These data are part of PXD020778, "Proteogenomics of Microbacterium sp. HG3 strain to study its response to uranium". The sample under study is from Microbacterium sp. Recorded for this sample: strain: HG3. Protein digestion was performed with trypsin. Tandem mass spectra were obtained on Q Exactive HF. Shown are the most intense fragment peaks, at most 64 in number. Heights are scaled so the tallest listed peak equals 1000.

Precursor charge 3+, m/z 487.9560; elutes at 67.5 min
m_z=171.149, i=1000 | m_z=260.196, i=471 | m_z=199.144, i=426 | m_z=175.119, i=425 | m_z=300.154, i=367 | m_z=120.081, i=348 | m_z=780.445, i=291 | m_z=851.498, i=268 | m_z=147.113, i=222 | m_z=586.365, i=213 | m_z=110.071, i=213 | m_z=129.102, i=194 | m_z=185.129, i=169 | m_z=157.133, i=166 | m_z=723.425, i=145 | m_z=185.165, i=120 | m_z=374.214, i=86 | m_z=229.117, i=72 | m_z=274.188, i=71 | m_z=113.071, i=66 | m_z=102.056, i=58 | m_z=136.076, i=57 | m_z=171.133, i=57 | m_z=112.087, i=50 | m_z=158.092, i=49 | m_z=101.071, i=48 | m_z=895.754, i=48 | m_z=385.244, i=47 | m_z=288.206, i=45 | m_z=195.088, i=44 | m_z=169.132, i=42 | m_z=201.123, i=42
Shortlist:
  VVLADLAGHVIAQR, probability 99%
PTMs: none | Elemental formula: C65H112N20O18 | Calculated mass: 1460.8463 Da | Precursor error: -0.1 ppm | Bonds covered: 6 of 13 | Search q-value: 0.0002
Peak labels:
- 101.07: imm(Q)
- 110.07: imm(H)
- 112.09: imm(R-NH3)
- 157.13: internal-LA-CO
- 158.09: y1-NH3
- 171.15: a2
- 175.12: y1
- 185.13: internal-LA
- 195.09: internal-GH
- 199.14: b2
- 201.12: internal-DL-CO
- 229.12: internal-DL
- 300.15: internal-LAD
- 374.21: y3
- 586.37: y5
- 723.43: y6
- 780.45: y7